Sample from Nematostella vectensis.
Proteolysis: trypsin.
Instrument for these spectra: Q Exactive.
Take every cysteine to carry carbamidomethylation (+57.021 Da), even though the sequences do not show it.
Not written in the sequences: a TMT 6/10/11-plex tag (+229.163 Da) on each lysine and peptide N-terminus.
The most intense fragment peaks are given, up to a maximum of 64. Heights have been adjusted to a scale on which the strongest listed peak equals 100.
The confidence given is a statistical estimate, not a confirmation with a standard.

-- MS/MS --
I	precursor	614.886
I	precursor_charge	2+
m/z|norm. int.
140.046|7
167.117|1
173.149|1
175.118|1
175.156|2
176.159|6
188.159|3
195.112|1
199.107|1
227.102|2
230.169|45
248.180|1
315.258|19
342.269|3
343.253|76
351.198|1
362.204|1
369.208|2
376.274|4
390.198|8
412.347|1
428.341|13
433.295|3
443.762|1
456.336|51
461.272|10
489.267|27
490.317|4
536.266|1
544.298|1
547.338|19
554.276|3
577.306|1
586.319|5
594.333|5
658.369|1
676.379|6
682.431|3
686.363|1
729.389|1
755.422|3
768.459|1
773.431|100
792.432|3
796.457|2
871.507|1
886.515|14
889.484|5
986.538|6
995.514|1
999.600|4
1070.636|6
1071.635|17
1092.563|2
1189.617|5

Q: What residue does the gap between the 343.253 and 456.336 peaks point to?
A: The difference is 113.083, which corresponds to leucine or isoleucine (L/I), residue mass 113.084.

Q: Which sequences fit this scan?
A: LIPEGGGK (prob. 0.99)

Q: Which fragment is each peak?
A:
- y1+, 376.27
- y2+, 433.30
- y3+, 490.32
- y4+, 547.34
- y5+, 676.38
- y6+, 773.43
- y7+, 886.52
- y7++, 443.76
- b1+, 343.25
- b2+, 456.34
- b4+, 682.43
- y5-H2O+, 658.37
- y6-H2O+, 755.42
- a1+, 315.26
- a2+, 428.34
- int. PE-CO, 199.11
- int. PE, 227.10
- intact tag, 230.17